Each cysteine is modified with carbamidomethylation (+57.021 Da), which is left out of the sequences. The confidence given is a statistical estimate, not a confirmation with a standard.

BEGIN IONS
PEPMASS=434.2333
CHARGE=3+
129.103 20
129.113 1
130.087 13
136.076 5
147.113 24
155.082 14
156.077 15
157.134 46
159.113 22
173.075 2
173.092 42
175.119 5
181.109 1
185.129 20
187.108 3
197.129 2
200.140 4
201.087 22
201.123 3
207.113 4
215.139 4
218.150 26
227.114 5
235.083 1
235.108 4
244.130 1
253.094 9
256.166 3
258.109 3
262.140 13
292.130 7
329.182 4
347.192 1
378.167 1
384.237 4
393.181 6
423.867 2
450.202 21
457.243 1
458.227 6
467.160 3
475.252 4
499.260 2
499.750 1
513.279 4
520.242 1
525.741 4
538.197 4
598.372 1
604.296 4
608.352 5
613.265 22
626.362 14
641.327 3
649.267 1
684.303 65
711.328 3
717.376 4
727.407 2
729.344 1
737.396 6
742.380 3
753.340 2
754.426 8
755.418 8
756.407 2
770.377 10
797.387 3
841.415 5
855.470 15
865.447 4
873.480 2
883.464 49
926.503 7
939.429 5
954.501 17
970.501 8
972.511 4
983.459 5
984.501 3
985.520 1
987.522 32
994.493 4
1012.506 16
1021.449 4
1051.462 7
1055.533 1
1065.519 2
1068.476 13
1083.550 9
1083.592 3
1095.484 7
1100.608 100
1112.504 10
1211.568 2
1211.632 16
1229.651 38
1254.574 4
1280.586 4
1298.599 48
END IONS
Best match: AEINRLEQEAK - secure, 99%
Modifications: none; Chemical formula: C54H93N17O20; Theoretical neutral mass: 1299.6783 Da; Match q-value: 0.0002; Protein match: CDK-activating kinase assembly factor MAT1 (LOC113499156, A0A7E5W3V7); Residues: 163-173; Observed mass: 1299.678 Da; Order taken from the database: none
Ions assigned:
ion	m/z
y1-H2O	129.103
immonium R	129.113
y1-NH3	130.087
y1	147.113
a2	173.092
y2-H2O	200.140
b2	201.087
y2-NH3	201.123
y2	218.150
y3-H2O	329.182
y3	347.192
INR internal	384.237
y4-H2O	457.243
y4-NH3	458.227
y4	475.252
EINR internal	513.279
y5	604.296
y6	717.376
y7-H2O	855.470
y7	873.480
a8	926.503
b8	954.501
y8-NH3	970.501
y8	987.522
b9	1083.550
y9	1100.608
y10-H2O	1211.632
y10	1229.651

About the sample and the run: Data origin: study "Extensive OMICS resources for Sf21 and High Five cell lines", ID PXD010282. Organisms in this study: Spodoptera frugiperda and Trichoplusia ni. Sample conditions: strain: High Five; material: cells; extract: tryptic peptides, high pH reversed-phase prefractionated; method: MaxQuant Andromeda peak list, HCD FTMS. Digest: trypsin. Fragment m/z values are singly charged equivalents where a charge could be assigned, and as recorded otherwise.